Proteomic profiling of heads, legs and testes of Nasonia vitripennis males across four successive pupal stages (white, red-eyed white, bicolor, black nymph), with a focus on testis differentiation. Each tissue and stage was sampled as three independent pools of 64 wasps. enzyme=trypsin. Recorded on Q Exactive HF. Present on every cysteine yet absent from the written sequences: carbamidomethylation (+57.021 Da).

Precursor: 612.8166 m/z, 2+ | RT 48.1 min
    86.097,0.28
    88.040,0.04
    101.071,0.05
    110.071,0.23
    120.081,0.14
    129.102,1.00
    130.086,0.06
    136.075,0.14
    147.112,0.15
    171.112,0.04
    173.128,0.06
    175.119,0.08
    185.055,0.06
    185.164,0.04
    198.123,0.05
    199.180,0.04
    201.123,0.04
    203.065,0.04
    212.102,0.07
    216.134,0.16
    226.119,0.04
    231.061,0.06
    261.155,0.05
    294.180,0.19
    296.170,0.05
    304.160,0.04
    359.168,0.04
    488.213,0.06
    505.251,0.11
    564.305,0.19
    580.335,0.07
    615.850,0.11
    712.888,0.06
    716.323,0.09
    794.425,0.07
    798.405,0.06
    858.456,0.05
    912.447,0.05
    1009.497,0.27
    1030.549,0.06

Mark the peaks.
imm(L/I) = 86.097, imm(D) = 88.040, imm(F) = 120.081, y1-18 = 129.102, y1-17 = 130.086, y1 = 147.112, b2-18 = 198.123, b2 = 216.134, y2 = 294.180, internal PNF = 359.168, internal PNFE = 488.213, y8(2+) = 505.251, internal PNFEID = 716.323, y6 = 798.405, y7 = 912.447, y8 = 1009.497

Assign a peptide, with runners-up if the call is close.
SKPNFEIDFK
Estimated confidence: almost certain, 99%